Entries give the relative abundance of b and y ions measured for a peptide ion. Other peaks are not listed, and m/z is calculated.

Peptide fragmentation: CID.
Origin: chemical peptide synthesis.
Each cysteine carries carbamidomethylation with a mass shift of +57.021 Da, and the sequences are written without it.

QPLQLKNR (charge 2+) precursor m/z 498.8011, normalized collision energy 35
m=175.119 h=29.7 <y1>
m=226.119 h=9.7 <b2>
m=289.162 h=14.0 <y2>
m=339.203 h=8.0 <b3>
m=386.245 h=92.8 <y6^2>
m=417.257 h=14.8 <y3>
m=467.261 h=100.0 <b4>
m=530.341 h=17.5 <y4>
m=580.345 h=5.5 <b5>
m=658.399 h=4.7 <y5>
m=708.440 h=5.8 <b6>
m=771.484 h=7.7 <y6>
m=822.483 h=36.1 <b7>
m=868.536 h=12.2 <y7>

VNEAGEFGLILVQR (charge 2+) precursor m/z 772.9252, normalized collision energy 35
m=303.178 h=23.8 <y2>
m=343.161 h=7.3 <b3>
m=402.246 h=41.8 <y3>
m=414.198 h=8.8 <b4>
m=471.220 h=2.4 <b5>
m=515.330 h=100.0 <y4>
m=566.330 h=1.6 <y10^2>
m=600.262 h=13.9 <b6>
m=601.848 h=1.6 <y11^2>
m=628.414 h=50.8 <y5>
m=666.370 h=12.4 <y12^2>
m=723.391 h=5.6 <y13^2>
m=741.498 h=16.1 <y6>
m=747.331 h=19.9 <b7>
m=798.520 h=78.3 <y7>
m=804.352 h=4.3 <b8>
m=917.436 h=23.1 <b9>
m=945.588 h=62.5 <y8>
m=1030.520 h=44.7 <b10>
m=1074.631 h=11.8 <y9>
m=1131.652 h=39.2 <y10>
m=1143.604 h=27.5 <b11>
m=1202.689 h=18.5 <y11>
m=1242.673 h=22.4 <b12>
m=1331.732 h=6.4 <y12>
m=1370.731 h=6.9 <b13>
m=1445.775 h=0.3 <y13>

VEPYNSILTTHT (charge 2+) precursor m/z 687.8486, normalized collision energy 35
m=229.118 h=3.1 <b2>
m=257.124 h=0.6 <y2>
m=326.171 h=0.1 <b3>
m=343.198 h=0.1 <y6^2>
m=358.172 h=0.8 <y3>
m=459.220 h=4.4 <y4>
m=489.234 h=0.3 <b4>
m=525.267 h=0.1 <y9^2>
m=572.304 h=5.0 <y5>
m=573.793 h=100.0 <y10^2>
m=603.277 h=0.6 <b5>
m=628.320 h=2.9 <b11^2>
m=638.314 h=1.4 <y11^2>
m=685.388 h=0.1 <y6>
m=690.309 h=0.1 <b6>
m=772.420 h=2.2 <y7>
m=803.393 h=1.4 <b7>
m=886.463 h=3.3 <y8>
m=916.477 h=2.2 <b8>
m=1017.525 h=0.3 <b9>
m=1049.526 h=0.9 <y9>
m=1118.573 h=0.2 <b10>
m=1146.579 h=16.7 <y10>
m=1255.632 h=0.1 <b11>
m=1275.622 h=0.1 <y11>

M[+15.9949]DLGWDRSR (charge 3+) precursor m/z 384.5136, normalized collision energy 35
m=131.579 h=0.6 <y2^2>
m=175.119 h=5.5 <y1>
m=209.630 h=15.5 <y3^2>
m=262.151 h=11.4 <y2>
m=263.070 h=17.3 <b2>
m=267.143 h=23.8 <y4^2>
m=360.183 h=19.2 <y5^2>
m=376.154 h=20.2 <b3>
m=388.694 h=32.9 <y6^2>
m=418.252 h=2.4 <y3>
m=433.175 h=1.8 <b4>
m=445.236 h=100.0 <y7^2>
m=445.695 h=43.9 <b7^2>
m=489.211 h=2.3 <b8^2>
m=502.749 h=67.8 <y8^2>
m=533.279 h=1.3 <y4>
m=619.254 h=0.9 <b5>
m=719.358 h=0.1 <y5>
m=734.281 h=0.4 <b6>
m=776.380 h=0.3 <y6>
m=889.464 h=0.1 <y7>
m=890.383 h=0.2 <b7>

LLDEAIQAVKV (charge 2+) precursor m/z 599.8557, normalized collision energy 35
m=227.175 h=34.7 <b2>
m=246.181 h=52.7 <y2>
m=272.676 h=7.4 <y5^2>
m=329.218 h=19.8 <y6^2>
m=342.202 h=34.2 <b3>
m=345.250 h=8.6 <y3>
m=364.737 h=14.3 <y7^2>
m=416.287 h=34.0 <y4>
m=429.258 h=14.7 <y8^2>
m=471.245 h=44.4 <b4>
m=486.772 h=91.4 <y9^2>
m=542.282 h=25.8 <b5>
m=543.314 h=94.6 <y10^2>
m=544.345 h=57.7 <y5>
m=655.366 h=22.8 <b6>
m=657.429 h=12.4 <y6>
m=728.466 h=9.1 <y7>
m=783.425 h=16.2 <b7>
m=854.462 h=12.4 <b8>
m=953.530 h=100.0 <b9>
m=972.536 h=36.5 <y9>
m=1081.625 h=23.0 <b10>

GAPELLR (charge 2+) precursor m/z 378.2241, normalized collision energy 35
m=129.066 h=1.4 <b2>
m=175.119 h=0.5 <y1>
m=226.119 h=0.2 <b3>
m=265.668 h=0.1 <y4^2>
m=288.203 h=0.9 <y2>
m=314.195 h=100.0 <y5^2>
m=349.713 h=0.2 <y6^2>
m=355.161 h=0.4 <b4>
m=401.287 h=0.8 <y3>
m=468.245 h=0.9 <b5>
m=530.330 h=0.7 <y4>
m=581.329 h=0.8 <b6>
m=627.382 h=7.3 <y5>

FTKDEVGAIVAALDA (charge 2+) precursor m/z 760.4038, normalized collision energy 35
m=249.123 h=0.9 <b2>
m=318.166 h=12.3 <y3>
m=377.218 h=3.7 <b3>
m=389.193 h=10.2 <b7^2>
m=389.203 h=10.2 <y4>
m=424.711 h=1.5 <b8^2>
m=460.240 h=27.9 <y5>
m=481.253 h=2.7 <b9^2>
m=492.245 h=5.7 <b4>
m=530.787 h=7.5 <b10^2>
m=559.309 h=40.9 <y6>
m=566.306 h=22.7 <b11^2>
m=601.824 h=53.1 <b12^2>
m=621.288 h=14.8 <b5>
m=636.346 h=5.4 <y13^2>
m=658.366 h=22.1 <b13^2>
m=672.393 h=30.7 <y7>
m=686.870 h=4.0 <y14^2>
m=715.880 h=82.9 <b14^2>
m=720.356 h=56.7 <b6>
m=743.430 h=6.6 <y8>
m=777.378 h=8.5 <b7>
m=800.451 h=19.5 <y9>
m=848.415 h=62.5 <b8>
m=899.520 h=9.4 <y10>
m=961.499 h=100.0 <b9>
m=1028.562 h=2.6 <y11>
m=1060.567 h=90.8 <b10>
m=1131.604 h=48.5 <b11>
m=1143.589 h=3.4 <y12>
m=1202.642 h=50.4 <b12>
m=1271.684 h=4.8 <y13>
m=1315.726 h=8.7 <b13>
m=1372.732 h=0.2 <y14>
m=1430.753 h=0.2 <b14>

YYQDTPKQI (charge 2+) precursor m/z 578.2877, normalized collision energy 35
m=243.158 h=8.2 <y4^2>
m=260.160 h=9.0 <y2>
m=327.134 h=35.7 <b2>
m=351.195 h=0.8 <y6^2>
m=388.255 h=7.8 <y3>
m=415.224 h=12.4 <y7^2>
m=448.711 h=1.1 <b7^2>
m=455.193 h=20.4 <b3>
m=485.308 h=67.7 <y4>
m=496.756 h=3.9 <y8^2>
m=512.740 h=44.8 <b8^2>
m=570.219 h=100.0 <b4>
m=586.356 h=15.6 <y5>
m=671.267 h=48.3 <b5>
m=701.383 h=44.0 <y6>
m=768.320 h=1.5 <b6>
m=829.441 h=62.3 <y7>
m=896.415 h=30.4 <b7>
m=992.505 h=4.2 <y8>
m=1024.473 h=34.2 <b8>

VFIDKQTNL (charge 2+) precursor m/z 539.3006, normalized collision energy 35
m=246.145 h=6.2 <y2>
m=247.144 h=50.0 <b2>
m=302.177 h=0.2 <y5^2>
m=302.179 h=0.2 <b5^2>
m=347.193 h=2.6 <y3>
m=360.228 h=11.3 <b3>
m=366.208 h=0.2 <b6^2>
m=416.232 h=13.2 <y7^2>
m=473.753 h=70.8 <b8^2>
m=475.251 h=12.4 <y4>
m=475.255 h=12.4 <b4>
m=489.766 h=8.4 <y8^2>
m=603.346 h=10.3 <y5>
m=603.350 h=10.3 <b5>
m=718.373 h=39.2 <y6>
m=731.409 h=5.8 <b6>
m=831.457 h=100.0 <y7>
m=832.456 h=45.5 <b7>
m=946.499 h=5.6 <b8>
m=978.525 h=4.1 <y8>

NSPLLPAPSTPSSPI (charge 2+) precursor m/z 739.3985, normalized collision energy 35
m=229.155 h=7.2 <y2>
m=299.135 h=1.1 <b3>
m=316.187 h=2.1 <y3>
m=403.219 h=0.3 <y4>
m=412.219 h=7.7 <b4>
m=500.271 h=13.6 <y5>
m=525.303 h=47.3 <b5>
m=601.319 h=1.0 <y6>
m=622.356 h=3.4 <b6>
m=688.351 h=1.1 <y7>
m=693.393 h=20.2 <b7>
m=785.404 h=27.0 <y8>
m=790.446 h=1.7 <b8>
m=856.441 h=4.0 <y9>
m=877.478 h=0.6 <b9>
m=953.494 h=100.0 <y10>
m=978.525 h=11.5 <b10>
m=1066.578 h=9.3 <y11>
m=1075.578 h=0.3 <b11>
m=1162.610 h=2.1 <b12>
m=1179.662 h=0.4 <y12>
m=1249.642 h=17.0 <b13>
m=1276.715 h=2.9 <y13>
m=1346.695 h=0.1 <b14>
m=1363.747 h=0.1 <y14>

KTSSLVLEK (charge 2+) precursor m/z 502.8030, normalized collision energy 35
m=147.113 h=5.1 <y1>
m=230.150 h=4.3 <b2>
m=259.153 h=1.4 <b5^2>
m=276.155 h=9.2 <y2>
m=301.200 h=0.4 <y5^2>
m=308.687 h=0.2 <b6^2>
m=317.182 h=1.6 <b3>
m=365.229 h=0.3 <b7^2>
m=388.232 h=1.3 <y7^2>
m=389.239 h=16.0 <y3>
m=404.214 h=1.3 <b4>
m=429.750 h=1.9 <b8^2>
m=438.755 h=3.7 <y8^2>
m=488.308 h=15.9 <y4>
m=517.298 h=3.2 <b5>
m=601.392 h=6.1 <y5>
m=616.366 h=12.5 <b6>
m=688.424 h=10.6 <y6>
m=729.451 h=15.3 <b7>
m=775.456 h=50.7 <y7>
m=858.493 h=39.0 <b8>
m=876.504 h=100.0 <y8>

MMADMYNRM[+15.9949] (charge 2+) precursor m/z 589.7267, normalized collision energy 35
m=166.053 h=1.0 <y1>
m=263.088 h=30.9 <b2>
m=300.134 h=0.5 <y4^2>
m=322.154 h=9.3 <y2>
m=334.125 h=20.0 <b3>
m=365.654 h=1.1 <y5^2>
m=423.168 h=0.5 <y6^2>
m=436.197 h=37.8 <y3>
m=449.152 h=22.2 <b4>
m=458.686 h=9.1 <y7^2>
m=507.204 h=8.8 <b8^2>
m=524.206 h=14.8 <y8^2>
m=580.193 h=51.8 <b5>
m=599.261 h=59.5 <y4>
m=730.301 h=32.7 <y5>
m=743.256 h=13.5 <b6>
m=845.328 h=40.3 <y6>
m=857.299 h=4.4 <b7>
m=916.365 h=100.0 <y7>
m=1013.400 h=16.0 <b8>
m=1047.406 h=8.7 <y8>

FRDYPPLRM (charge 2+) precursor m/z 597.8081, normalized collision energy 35
m=291.637 h=0.4 <b4^2>
m=304.177 h=15.9 <b2>
m=306.159 h=4.1 <y2>
m=307.178 h=2.6 <y5^2>
m=340.164 h=9.2 <b5^2>
m=388.690 h=10.0 <b6^2>
m=388.710 h=10.0 <y6^2>
m=419.204 h=84.2 <b3>
m=419.243 h=84.2 <y3>
m=445.232 h=2.5 <b7^2>
m=446.223 h=1.0 <y7^2>
m=516.296 h=12.5 <y4>
m=523.283 h=55.9 <b8^2>
m=524.274 h=30.6 <y8^2>
m=582.267 h=26.6 <b4>
m=613.349 h=44.8 <y5>
m=679.320 h=9.2 <b5>
m=776.373 h=100.0 <b6>
m=776.412 h=100.0 <y6>
m=889.457 h=18.0 <b7>
m=891.439 h=28.5 <y7>
m=1045.558 h=1.7 <b8>
m=1047.540 h=0.5 <y8>